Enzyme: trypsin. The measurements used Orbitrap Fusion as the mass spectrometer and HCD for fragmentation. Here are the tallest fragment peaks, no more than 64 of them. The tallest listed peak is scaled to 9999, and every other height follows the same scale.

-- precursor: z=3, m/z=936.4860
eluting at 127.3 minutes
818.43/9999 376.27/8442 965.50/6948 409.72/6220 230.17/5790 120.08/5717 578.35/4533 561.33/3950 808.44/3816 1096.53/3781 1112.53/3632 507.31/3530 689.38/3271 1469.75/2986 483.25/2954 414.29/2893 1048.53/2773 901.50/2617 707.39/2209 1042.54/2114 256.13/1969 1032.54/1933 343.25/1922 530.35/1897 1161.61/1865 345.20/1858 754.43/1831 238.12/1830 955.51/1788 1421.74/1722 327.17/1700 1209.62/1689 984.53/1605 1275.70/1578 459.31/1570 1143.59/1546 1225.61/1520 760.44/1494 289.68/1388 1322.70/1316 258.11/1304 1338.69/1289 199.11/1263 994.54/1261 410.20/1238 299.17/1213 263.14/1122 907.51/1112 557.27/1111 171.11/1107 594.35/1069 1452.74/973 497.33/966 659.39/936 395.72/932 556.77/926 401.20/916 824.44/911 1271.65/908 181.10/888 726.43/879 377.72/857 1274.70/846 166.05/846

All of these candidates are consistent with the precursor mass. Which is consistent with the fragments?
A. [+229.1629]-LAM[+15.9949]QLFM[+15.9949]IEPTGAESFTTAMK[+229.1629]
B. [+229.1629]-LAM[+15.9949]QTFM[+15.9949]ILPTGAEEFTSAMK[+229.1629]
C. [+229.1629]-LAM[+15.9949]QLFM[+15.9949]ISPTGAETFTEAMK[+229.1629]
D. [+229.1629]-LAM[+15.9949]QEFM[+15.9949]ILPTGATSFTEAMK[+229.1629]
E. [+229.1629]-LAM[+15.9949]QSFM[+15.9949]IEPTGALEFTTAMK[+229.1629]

D, that is, [+229.1629]-LAM[+15.9949]QEFM[+15.9949]ILPTGATSFTEAMK[+229.1629].

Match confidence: secure
Peak assignments: 376.27 -> y1 +K[+229.1629], 507.31 -> y2 +M, 578.35 -> y3 +A, 289.68 -> y3²⁺, 707.39 -> y4 +E, 808.44 -> y5 +T, 955.51 -> y6 +F, 1042.54 -> y7 +S, 1143.59 -> y8 +T, 1271.65 -> y10 +GA, 1469.75 -> y12 +PT, 343.25 -> b1 +[+229.1629]-L, 414.29 -> b2 +A, 561.33 -> b3 +M[+15.9949], 689.38 -> b4 +Q, 818.43 -> b5 +E, 965.50 -> b6 +F, 1112.53 -> b7 +M[+15.9949], 1225.61 -> b8 +I, 1338.69 -> b9 +L, 345.20 -> y4-H2O²⁺, 395.72 -> y5-H2O²⁺, 497.33 -> b3-CH4SO, 754.43 -> b5-CH4SO, 901.50 -> b6-CH4SO, 1048.53 -> b7-CH4SO, 1161.61 -> b8-CH4SO, 1274.70 -> b9-CH4SO, 171.11 -> int(PT-CO), 181.10 -> int(PT-H2O), 199.11 -> int(PT), 238.12 -> int(PTG-H2O), 256.13 -> int(PTG), 258.11 -> int(QE), 327.17 -> int(PTGA), 120.08 -> Imm-F, 230.17 -> intact tag